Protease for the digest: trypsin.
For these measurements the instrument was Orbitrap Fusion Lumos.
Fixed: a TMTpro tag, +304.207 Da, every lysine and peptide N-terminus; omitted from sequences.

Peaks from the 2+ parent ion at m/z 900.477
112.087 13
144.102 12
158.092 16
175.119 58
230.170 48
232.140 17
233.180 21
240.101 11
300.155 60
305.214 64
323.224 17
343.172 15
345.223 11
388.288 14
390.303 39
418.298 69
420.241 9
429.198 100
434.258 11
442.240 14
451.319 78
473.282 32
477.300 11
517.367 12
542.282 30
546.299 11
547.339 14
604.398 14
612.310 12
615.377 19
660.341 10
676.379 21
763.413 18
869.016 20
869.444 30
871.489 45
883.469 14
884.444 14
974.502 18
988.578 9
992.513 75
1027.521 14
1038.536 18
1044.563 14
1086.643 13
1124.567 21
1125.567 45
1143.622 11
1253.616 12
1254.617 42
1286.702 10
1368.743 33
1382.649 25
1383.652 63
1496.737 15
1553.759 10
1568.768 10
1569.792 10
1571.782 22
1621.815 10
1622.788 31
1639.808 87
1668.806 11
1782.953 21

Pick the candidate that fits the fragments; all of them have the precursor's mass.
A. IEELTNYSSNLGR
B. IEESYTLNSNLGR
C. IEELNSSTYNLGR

Candidate B. Per candidate, the matched b and y ions number 10 for A, 13 for B and 9 for C.

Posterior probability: 0.99
What each peak is: 112.087 (imm(R-NH3)), 158.092 (y1-NH3), 175.119 (y1), 232.140 (y2), 305.214 (tag ion), 345.223 (y3), 390.303 (a1), 418.298 (b1), 442.240 (y4-NH3), 546.299 (y5), 547.339 (b2), 660.341 (y6), 676.379 (b3), 763.413 (b4), 1027.521 (b6), 1124.567 (y10), 1253.616 (y11), 1382.649 (y12)